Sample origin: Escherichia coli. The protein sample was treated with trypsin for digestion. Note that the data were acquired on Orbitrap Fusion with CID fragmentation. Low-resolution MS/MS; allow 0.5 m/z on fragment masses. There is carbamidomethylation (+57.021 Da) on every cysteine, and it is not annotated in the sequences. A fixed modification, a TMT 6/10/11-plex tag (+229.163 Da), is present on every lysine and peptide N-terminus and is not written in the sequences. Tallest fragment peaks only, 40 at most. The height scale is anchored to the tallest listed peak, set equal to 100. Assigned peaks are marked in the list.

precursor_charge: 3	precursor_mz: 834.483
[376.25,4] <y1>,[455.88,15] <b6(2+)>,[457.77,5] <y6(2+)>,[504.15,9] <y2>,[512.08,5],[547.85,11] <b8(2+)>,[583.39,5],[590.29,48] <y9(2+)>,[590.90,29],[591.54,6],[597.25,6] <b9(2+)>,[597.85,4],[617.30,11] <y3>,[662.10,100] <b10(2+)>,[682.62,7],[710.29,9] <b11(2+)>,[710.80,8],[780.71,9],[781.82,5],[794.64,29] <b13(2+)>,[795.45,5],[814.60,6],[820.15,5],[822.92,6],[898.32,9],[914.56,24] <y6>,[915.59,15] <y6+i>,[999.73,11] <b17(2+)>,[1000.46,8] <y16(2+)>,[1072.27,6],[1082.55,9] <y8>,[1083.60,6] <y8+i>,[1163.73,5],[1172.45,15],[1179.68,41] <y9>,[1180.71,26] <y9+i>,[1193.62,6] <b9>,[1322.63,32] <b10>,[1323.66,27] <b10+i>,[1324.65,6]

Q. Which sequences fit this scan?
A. TGNRHDLAVEPPAPTVLQK
Est. probability: 0.99

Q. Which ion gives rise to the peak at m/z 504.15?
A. The annotation at m/z 504.15 is y2, which stands for the last 2 residues (QK), charge 1+.

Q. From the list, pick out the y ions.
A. y1, y2, y3, y6, y8, y9 and y16.

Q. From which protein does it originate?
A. Phosphopentomutase (deoB, P0A6K8), residues 227 to 245.

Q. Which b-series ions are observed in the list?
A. b6, b8, b9, b10, b11, b13 and b17.